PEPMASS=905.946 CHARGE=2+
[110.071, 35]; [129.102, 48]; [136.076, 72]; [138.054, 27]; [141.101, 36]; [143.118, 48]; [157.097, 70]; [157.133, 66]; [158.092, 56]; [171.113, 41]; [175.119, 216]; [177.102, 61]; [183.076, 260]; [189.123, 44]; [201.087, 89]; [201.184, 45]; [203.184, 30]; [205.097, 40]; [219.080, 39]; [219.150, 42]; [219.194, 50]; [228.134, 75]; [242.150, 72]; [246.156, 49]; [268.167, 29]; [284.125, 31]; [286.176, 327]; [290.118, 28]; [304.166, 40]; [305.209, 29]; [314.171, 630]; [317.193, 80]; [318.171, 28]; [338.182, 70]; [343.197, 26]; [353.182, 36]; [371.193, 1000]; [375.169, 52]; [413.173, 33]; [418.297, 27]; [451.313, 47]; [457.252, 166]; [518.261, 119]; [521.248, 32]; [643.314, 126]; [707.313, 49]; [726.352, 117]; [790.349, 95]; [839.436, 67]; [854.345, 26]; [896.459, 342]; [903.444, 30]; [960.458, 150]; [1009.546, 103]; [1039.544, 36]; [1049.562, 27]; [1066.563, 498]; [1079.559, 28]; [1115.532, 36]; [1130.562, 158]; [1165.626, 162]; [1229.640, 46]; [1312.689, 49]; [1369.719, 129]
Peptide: (ac)-SAIGFVGLGIM(ox)GEGM(ox)AAR (99%)
Chemical formula: C77H127N21O25S2
Cleavages seen: 10 of 17
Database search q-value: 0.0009
Species: Phaeodactylum tricornutum
Observed mass: 1809.877 Da
Assigned peaks: y1 = 175.119; y2 = 246.156; y3 = 317.193; y5 = 521.248; y7 = 707.313; y8 = 854.345; b2 = 201.087; b3 = 314.171; b4 = 371.193; b5 = 518.261; y1-NH3 = 158.092; y5-CH4SO = 457.252; y7-CH4SO = 643.314; y8-CH4SO = 790.349; y10-CH4SO = 960.458; y12-CH4SO = 1130.562; b2-H2O = 183.076; b4-H2O = 353.182; a3 = 286.176; a4 = 343.197; int. VG-CO = 129.102; int. IG-CO = 143.118; int. VG = 157.097; int. IG = 171.113; int. GF-CO = 177.102; int. GF = 205.097; int. M(ox)A = 219.080; int. GLG = 228.134; int. AIG = 242.150; int. M(ox)AA = 290.118; int. GFV = 304.166; int. GIM(ox)G = 375.169

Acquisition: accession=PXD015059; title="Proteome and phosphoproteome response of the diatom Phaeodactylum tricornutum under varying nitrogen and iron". In terms of species, the sample is from Phaeodactylum tricornutum. Sample conditions: material: cells. The proteins underwent trypsin digestion. The mass spectrometer used for acquisition was LTQ Orbitrap Velos.